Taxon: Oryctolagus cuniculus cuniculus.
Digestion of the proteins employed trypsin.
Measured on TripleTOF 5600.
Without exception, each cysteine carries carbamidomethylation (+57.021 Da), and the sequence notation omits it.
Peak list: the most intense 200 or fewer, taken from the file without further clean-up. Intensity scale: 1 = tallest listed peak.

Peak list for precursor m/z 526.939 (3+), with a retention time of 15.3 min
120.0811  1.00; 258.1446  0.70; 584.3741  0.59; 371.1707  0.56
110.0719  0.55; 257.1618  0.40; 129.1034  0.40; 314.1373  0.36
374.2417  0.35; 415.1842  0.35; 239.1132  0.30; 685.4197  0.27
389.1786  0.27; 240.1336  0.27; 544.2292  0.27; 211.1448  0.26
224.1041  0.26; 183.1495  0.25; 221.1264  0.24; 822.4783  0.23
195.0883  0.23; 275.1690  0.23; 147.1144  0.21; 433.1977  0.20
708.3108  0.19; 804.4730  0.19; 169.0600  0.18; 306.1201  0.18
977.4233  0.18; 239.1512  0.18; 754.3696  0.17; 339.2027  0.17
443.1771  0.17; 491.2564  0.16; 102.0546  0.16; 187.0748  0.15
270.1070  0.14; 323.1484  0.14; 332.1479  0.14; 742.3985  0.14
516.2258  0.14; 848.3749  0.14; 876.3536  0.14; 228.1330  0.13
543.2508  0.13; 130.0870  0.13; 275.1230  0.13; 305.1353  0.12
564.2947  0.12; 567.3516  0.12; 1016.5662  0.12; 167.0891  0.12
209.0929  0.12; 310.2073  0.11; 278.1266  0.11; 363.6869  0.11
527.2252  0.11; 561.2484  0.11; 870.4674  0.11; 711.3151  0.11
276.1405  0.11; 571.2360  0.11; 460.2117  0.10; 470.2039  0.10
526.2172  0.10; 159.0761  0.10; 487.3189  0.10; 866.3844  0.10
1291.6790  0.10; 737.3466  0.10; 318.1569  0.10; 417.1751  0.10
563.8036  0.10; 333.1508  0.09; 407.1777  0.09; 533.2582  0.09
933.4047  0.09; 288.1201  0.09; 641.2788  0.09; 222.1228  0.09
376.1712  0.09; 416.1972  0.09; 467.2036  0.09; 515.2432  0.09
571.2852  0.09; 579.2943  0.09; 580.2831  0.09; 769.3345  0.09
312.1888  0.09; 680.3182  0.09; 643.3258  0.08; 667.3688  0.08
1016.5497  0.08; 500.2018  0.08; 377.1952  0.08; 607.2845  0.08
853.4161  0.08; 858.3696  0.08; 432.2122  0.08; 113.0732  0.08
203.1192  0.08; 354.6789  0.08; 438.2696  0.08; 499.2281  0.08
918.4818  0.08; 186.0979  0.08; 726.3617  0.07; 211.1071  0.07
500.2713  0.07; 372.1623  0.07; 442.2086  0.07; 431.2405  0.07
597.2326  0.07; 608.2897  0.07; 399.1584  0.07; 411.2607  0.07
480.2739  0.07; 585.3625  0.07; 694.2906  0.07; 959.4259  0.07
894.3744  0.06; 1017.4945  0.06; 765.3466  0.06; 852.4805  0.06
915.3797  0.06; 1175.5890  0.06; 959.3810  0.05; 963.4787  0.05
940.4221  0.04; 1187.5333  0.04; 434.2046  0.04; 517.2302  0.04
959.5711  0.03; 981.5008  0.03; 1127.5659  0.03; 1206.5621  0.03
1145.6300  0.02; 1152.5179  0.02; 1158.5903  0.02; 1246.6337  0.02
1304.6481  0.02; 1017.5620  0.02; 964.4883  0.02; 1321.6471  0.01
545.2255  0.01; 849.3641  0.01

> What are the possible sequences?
{"EGTFQGHHTPIVQK": "firm"}

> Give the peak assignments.
102.0546  a1
110.0719  imm H
120.0811  imm F
129.1034  y1-H2O
130.0870  y1-NH3
147.1144  y1
159.0761  a2
169.0600  b2-H2O
187.0748  b2
257.1618  y2-H2O
258.1446  y2-NH3
270.1070  b3-H2O
275.1690  y2
288.1201  b3
312.1888  int. TPI
332.1479  int. GHH
374.2417  y3
376.1712  int. HHT
411.2607  int. TPIV
417.1751  b4-H2O
434.2046  int. GTFQ
438.2696  int. PIVQ
480.2739  y8++
487.3189  y4
500.2713  y9-NH3++
545.2255  b5-H2O
563.8036  y10-H2O++
564.2947  y10-NH3++
567.3516  y5-NH3
584.3741  y5
685.4197  y6
804.4730  y7-H2O
822.4783  y7
866.3844  a8
876.3536  b8-H2O
894.3744  b8
977.4233  b9-H2O
1016.5662  y9
1017.5620  y9 13C
1187.5333  b11-H2O
1291.6790  y11
1304.6481  b12

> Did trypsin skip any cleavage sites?
Missed cleavages: none.

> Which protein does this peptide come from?
Cytochrome c oxidase subunit 3 (MT-CO3, O79433), residues 64 to 77.

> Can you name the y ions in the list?
y1, y2, y3, y4, y5, y6, y7, y8, y9 and y11.